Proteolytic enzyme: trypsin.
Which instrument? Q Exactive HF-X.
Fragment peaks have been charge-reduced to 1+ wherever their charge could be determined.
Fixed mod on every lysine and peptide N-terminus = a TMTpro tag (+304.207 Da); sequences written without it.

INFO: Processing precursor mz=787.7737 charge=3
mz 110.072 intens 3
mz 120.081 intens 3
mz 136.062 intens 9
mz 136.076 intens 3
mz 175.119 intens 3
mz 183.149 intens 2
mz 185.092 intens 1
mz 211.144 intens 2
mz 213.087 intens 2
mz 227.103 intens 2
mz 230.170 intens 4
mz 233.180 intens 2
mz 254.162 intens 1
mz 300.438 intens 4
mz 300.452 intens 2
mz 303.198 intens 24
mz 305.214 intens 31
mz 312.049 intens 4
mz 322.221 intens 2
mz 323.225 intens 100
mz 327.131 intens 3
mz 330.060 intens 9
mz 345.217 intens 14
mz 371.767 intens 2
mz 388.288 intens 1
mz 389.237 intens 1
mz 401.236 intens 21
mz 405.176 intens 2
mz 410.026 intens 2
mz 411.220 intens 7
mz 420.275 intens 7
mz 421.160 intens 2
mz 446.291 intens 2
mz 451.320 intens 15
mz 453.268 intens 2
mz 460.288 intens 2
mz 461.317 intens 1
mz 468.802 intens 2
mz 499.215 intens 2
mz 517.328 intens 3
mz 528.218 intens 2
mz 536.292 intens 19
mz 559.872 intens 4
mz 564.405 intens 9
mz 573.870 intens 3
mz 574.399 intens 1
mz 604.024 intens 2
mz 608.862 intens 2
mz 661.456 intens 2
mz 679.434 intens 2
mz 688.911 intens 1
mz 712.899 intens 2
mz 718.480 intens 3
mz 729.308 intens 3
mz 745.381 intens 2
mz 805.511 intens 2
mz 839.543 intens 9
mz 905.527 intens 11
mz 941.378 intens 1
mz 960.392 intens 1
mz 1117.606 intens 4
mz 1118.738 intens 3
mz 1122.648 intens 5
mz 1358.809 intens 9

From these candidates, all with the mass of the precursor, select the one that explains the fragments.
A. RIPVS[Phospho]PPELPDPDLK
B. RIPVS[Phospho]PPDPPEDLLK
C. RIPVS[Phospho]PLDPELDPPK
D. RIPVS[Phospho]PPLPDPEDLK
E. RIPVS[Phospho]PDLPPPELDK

Answer D: RIPVS[Phospho]PPLPDPEDLK. Matched b and y ions stand at 6 for A, 5 for B, 4 for C, 9 for D and 7 for E.

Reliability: confident, 99%
Explained peaks: 305.214 [tag ion], 420.275 [b5-H3PO4(2+)], 451.320 [y1], 453.268 [y5(2+)], 461.317 [b1], 468.802 [b6-H3PO4(2+)], 517.328 [b7-H3PO4(2+)], 564.405 [y2], 573.870 [b8-H3PO4(2+)], 574.399 [b2], 679.434 [y3], 712.899 [y10(2+)], 839.543 [b5-H3PO4], 905.527 [y5], 1117.606 [y7], 1358.809 [b10-H3PO4]